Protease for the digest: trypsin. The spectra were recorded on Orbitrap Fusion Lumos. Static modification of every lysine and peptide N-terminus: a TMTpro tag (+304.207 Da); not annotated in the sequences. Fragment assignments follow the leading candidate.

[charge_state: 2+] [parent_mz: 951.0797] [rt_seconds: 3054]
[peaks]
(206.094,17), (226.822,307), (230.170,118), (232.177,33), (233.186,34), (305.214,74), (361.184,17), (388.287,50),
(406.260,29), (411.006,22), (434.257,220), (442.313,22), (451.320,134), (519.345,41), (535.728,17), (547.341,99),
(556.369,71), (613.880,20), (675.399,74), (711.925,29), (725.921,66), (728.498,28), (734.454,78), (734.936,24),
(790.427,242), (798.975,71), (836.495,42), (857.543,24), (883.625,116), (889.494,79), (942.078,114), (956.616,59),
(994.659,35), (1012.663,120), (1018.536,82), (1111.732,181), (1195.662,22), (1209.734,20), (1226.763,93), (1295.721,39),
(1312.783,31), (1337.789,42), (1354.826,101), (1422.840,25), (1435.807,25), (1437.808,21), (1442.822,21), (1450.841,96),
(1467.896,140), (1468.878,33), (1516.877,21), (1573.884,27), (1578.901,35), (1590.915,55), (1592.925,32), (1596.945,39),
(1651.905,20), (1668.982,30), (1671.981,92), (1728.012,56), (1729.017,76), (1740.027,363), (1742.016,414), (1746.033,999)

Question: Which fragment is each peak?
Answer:
305.214,tag ion
406.260,a1
434.257,b1
451.320,y1
519.345,a2
547.341,b2
556.369,y4++
613.880,y5++
675.399,b3
725.921,b7++
734.454,y7++
790.427,b4
883.625,y2
889.494,b5
942.078,precursor-H2O++
994.659,y3-H2O
1012.663,y3
1018.536,b6
1111.732,y4
1209.734,y5-NH3
1226.763,y5
1337.789,y6-NH3
1354.826,y6
1422.840,a7
1450.841,b7
1467.896,y7

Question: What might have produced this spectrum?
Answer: EIQDVEKK
Confidence in the match: 99%

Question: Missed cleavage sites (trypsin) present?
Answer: Yes, 1; the enzyme did not cut after K7.